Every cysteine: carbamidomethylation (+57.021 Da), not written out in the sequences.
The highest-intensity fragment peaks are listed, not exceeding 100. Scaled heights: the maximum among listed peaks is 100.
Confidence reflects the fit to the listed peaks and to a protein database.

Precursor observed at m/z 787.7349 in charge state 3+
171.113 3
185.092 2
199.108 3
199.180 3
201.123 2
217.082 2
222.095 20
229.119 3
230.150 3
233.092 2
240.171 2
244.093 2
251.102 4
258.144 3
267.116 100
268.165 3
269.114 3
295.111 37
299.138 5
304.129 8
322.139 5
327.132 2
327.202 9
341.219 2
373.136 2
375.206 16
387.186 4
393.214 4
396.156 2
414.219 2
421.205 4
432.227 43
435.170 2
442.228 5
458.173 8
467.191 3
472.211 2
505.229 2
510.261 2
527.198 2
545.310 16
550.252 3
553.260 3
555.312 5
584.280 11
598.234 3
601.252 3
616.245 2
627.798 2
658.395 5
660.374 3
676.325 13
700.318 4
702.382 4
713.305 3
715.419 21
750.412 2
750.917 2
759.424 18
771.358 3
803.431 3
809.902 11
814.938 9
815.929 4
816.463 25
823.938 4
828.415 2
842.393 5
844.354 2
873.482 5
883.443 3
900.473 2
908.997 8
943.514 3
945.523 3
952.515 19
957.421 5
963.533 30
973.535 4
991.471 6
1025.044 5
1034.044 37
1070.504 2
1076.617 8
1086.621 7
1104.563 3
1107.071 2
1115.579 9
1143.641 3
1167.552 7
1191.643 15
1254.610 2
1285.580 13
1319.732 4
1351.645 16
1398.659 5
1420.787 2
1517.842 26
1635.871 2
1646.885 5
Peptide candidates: {"MYYSAVEPTKDIFTGLIGPMK": 0.99}
Modifications: none | Chemical formula: C109H169N23O31S2 | Calculated mass: 2360.1796 Da | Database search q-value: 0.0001 | From protein: Ceruloplasmin (CP, P00450) | Measured neutral mass: 2360.183 Da | Order taken from the database: P19-K21
Peak labels: 171.113 -> int(AV), 199.108 -> int(PT), 201.123 -> int(VE-CO), 229.119 -> int(VE), 230.150 -> int(TK), 233.092 -> int(YS-H2O), 251.102 -> int(YS), 258.144 -> int(SAV), 267.116 -> a2, 268.165 -> int(IGP), 295.111 -> b2, 299.138 -> int(YY-CO), 304.129 -> int(YSA-H2O), 322.139 -> int(YSA), 327.132 -> int(YY), 327.202 -> int(PTK), 341.219 -> int(GLIG), 375.206 -> y3, 387.186 -> int(SAVE), 414.219 -> y4-H2O, 421.205 -> int(YSAV), 432.227 -> y4, 442.228 -> int(PTKD), 458.173 -> b3, 527.198 -> b4-H2O, 545.310 -> y5, 555.312 -> int(PTKDI), 598.234 -> b5-H2O, 616.245 -> b5, 658.395 -> y6, 660.374 -> y12++, 702.382 -> y13-NH3++, 715.419 -> y7, 750.412 -> y14-H2O++, 750.917 -> y14-NH3++, 759.424 -> y14++, 814.938 -> y15-H2O++, 816.463 -> y8, 823.938 -> y15++, 844.354 -> b7, 873.482 -> y16++, 908.997 -> y17++, 943.514 -> y18-H2O++, 945.523 -> y9-H2O, 952.515 -> y18++, 963.533 -> y9, 1025.044 -> y19-H2O++, 1034.044 -> y19++, 1076.617 -> y10, 1107.071 -> y20-NH3++, 1115.579 -> y20++, 1191.643 -> y11, 1285.580 -> b11, 1319.732 -> y12, 1398.659 -> b12, 1420.787 -> y13, 1517.842 -> y14, 1646.885 -> y15
Likely also present: LLQDEFPGIPSPLDAAVECHR, 3+, precursor 788.73. Ions: 472.211 -> y3, 601.252 -> y4, 700.318 -> y5, 771.358 -> y6, 842.393 -> y7, 957.421 -> y8, 1070.504 -> y9, 1167.552 -> y10, 1351.645 -> y12

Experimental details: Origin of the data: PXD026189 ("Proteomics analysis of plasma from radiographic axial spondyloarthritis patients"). Biological source: Homo sapiens. The sample: material: depleted plasma; time: baseline; treatment: none (pre-treatment); clinical group: axial spondyloarthritis, responder. The peptides result from digestion with trypsin. Which instrument? Q Exactive HF.